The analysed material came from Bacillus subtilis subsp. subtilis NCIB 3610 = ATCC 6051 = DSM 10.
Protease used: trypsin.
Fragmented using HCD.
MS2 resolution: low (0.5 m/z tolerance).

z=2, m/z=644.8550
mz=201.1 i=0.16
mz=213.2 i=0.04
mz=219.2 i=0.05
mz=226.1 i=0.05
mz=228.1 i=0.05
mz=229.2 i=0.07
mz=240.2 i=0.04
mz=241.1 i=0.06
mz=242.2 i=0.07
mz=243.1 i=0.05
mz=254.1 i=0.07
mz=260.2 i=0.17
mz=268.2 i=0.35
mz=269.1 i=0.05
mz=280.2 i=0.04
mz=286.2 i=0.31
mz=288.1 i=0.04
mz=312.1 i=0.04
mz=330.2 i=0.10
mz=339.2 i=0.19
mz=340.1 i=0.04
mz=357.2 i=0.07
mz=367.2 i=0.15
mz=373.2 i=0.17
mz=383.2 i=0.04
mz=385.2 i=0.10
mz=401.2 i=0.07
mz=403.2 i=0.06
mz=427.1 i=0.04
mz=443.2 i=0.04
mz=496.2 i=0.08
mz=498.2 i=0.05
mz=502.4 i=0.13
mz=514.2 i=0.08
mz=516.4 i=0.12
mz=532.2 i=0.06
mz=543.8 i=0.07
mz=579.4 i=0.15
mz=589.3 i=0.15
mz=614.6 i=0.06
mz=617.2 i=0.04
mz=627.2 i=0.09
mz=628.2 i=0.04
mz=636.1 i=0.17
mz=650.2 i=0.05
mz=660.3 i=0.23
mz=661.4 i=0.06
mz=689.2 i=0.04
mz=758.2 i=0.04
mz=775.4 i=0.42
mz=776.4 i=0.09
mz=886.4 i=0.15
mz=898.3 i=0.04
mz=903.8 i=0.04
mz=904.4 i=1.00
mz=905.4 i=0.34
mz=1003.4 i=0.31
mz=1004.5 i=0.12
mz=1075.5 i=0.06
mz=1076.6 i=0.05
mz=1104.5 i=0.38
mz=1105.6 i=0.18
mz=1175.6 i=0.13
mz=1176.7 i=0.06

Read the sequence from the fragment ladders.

At charge 2+, a precursor m/z of 644.8550 gives a neutral mass of 1287.695 Da.

y series (read from the C-terminus; start 19.018, water plus a proton):
y2 260.2: +241.2 = possibly K/Q + L/I (order not shown)
y3 373.2: +113.0 = L/I
y5 589.3: +216.1 = possibly D + T, or E + S (order not shown)
y6 660.3: +71.0 = A
y7 775.4: +115.1 = D
y8 904.4: +129.0 = E
y9 1003.4: +99.0 = V
y10 1104.5: +101.1 = T
y11 1175.6: +71.1 = A
What is left from the last y ion to MH+: 113.1 = L/I

b series, reading in from the N-terminus, initial value a proton (1.007):
b(n) 286.2: +285.2 = possibly E + R, or V + W (order not shown)
b(n) 385.2: +99.0 = V
b(n) 514.2: +129.0 = E

What the steps support is LATVEDA<gap 216.1>L<gap 241.2>; they leave the rest open. L is written for L/I.

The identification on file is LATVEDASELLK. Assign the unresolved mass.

216.1 Da is SE, whose residues add up to 216.075.
241.2 Da is LK, whose residues add up to 241.179.
Peptide mass: 1287.692 Da (calculated).

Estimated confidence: confident
Annotation: 260.2 (y2); 373.2 (y3); 589.3 (y5); 660.3 (y6); 775.4 (y7); 904.4 (y8); 1003.4 (y9); 1104.5 (y10); 1175.6 (y11); 286.2 (b3); 385.2 (b4); 514.2 (b5); 242.2 (y2-H2O); 886.4 (y8-H2O); 579.4 (y11-H2O 2+); 268.2 (b3-H2O); 367.2 (b4-H2O); 496.2 (b5-H2O); 898.3 (b9-H2O); 357.2 (a4); 502.4 (y9 2+ or y4); 636.1 (precursor-H2O 2+); 661.4 (y6 isotope); 776.4 (y7 isotope); 905.4 (y8 isotope); 1004.5 (y9 isotope); 1105.6 (y10 isotope); 1176.7 (y11 isotope)